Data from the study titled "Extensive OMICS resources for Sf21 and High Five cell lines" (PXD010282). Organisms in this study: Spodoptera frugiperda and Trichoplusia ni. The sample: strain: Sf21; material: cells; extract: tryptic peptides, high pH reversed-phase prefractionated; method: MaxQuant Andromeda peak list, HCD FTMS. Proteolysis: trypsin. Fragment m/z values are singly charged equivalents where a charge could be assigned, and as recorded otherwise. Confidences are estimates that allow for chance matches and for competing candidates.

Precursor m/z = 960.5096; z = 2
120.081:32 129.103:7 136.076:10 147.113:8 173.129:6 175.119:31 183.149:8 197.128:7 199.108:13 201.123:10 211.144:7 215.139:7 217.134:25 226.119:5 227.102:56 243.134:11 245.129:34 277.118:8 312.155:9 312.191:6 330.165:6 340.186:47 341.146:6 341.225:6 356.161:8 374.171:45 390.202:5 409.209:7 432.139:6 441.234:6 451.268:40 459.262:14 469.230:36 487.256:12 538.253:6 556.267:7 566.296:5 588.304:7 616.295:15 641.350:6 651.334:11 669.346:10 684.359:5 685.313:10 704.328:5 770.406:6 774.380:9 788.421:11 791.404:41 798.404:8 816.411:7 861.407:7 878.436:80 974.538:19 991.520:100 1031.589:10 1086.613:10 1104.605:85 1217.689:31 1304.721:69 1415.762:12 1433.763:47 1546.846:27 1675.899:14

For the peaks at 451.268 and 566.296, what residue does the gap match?
With a residue mass of 115.027, aspartate (D) matches the gap of 115.028.

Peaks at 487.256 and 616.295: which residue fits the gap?
Gap 129.039: glutamate (E), residue mass 129.043.

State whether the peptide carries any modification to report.
No, nothing to report.

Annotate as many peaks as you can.
175.119 → y1
451.268 → y3
566.296 → y4
791.404 → y6
878.436 → y7
991.520 → y8
1104.605 → y9
1217.689 → y10
1304.721 → y11
1433.763 → y12
1546.846 → y13
1675.899 → y14
245.129 → b2
374.171 → b3
487.256 → b4
616.295 → b5
816.411 → b7
774.380 → y6-NH3
861.407 → y7-NH3
1415.762 → y12-H2O
356.161 → b3-H2O
685.313 → b6-H2O
798.404 → b7-H2O
217.134 → a2
459.262 → a4
588.304 → a5
788.421 → a7
173.129 → internal SL-CO
199.108 → internal PE-CO
201.123 → internal SL
215.139 → internal EL-CO
226.119 → internal PQ
227.102 → internal PE
243.134 → internal EL
312.155 → internal LES-H2O
330.165 → internal LES
340.186 → internal PEL
341.146 → internal PQD
469.230 → internal PELE
669.346 → internal PELESL
120.081 → F immonium
136.076 → Y immonium

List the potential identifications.
FPELESLIISPQDYIR
Confidence: firm

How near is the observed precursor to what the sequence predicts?
By calculation the m/z is 960.5093, which means an error of +0.3 ppm.

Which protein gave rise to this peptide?
U4/U6 small nuclear ribonucleoprotein Prp31 (LOC118267159, A0A9R0EIJ1, Spodoptera frugiperda), residues 126 to 141 (not unique: other genes encoding it, 2).